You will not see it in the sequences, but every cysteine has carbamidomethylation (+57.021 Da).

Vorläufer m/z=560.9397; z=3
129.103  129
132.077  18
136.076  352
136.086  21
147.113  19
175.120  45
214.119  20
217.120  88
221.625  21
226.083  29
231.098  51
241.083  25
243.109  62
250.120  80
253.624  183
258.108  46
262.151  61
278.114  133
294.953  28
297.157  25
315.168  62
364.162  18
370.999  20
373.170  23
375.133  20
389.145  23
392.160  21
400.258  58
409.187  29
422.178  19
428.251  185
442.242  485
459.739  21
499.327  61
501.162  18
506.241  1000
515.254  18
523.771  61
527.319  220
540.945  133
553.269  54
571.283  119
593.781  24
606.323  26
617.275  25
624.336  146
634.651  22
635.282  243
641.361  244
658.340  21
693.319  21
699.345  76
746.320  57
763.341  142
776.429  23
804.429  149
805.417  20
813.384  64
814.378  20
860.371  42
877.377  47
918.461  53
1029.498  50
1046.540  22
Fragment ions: {"y1": 175.120, "y2": 262.151, "y3": 409.187, "y4": 506.241, "y4^2": 253.624, "y5": 635.282, "y6": 763.341, "y7": 877.377, "b3": 315.168, "b4": 428.251, "b5": 527.319, "b6": 641.361, "b7": 804.429, "b8": 918.461, "b8^2": 459.739, "b9": 1046.540, "b9^2": 523.771, "y3-NH3": 392.160, "y4-CH4SO": 442.242, "y4-CH4SO^2": 221.625, "y5-CH4SO": 571.283, "y5-H2O": 617.275, "y6-CH4SO": 699.345, "y6-NH3": 746.320, "y6-H2O^2": 373.170, "y7-CH4SO": 813.384, "y7-NH3": 860.371, "b3-H2O": 297.157, "b6-NH3": 624.336, "b9-NH3": 1029.498, "b9-NH3^2": 515.254, "a4": 400.258, "a5": 499.327, "a7": 776.429, "internal VN": 214.119, "internal NQ": 243.109, "internal NY-CO": 250.120, "internal QE": 258.108, "internal NY": 278.114, "imm(Y)": 136.076}
Proposed sequence: KADIVNYNQEPM(ox)SR [99%]
Elemental formula: C70H113N21O25S
Intensity explained: 85%
Backbone bonds with an ion: 11 of 13
Source protein: Ras-related protein Rab-28 (RAB28, P51157)
Location: 195-208
Measured neutral mass: 1679.797 Da

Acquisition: The sample is from Homo sapiens. Peptide fragmentation: HCD.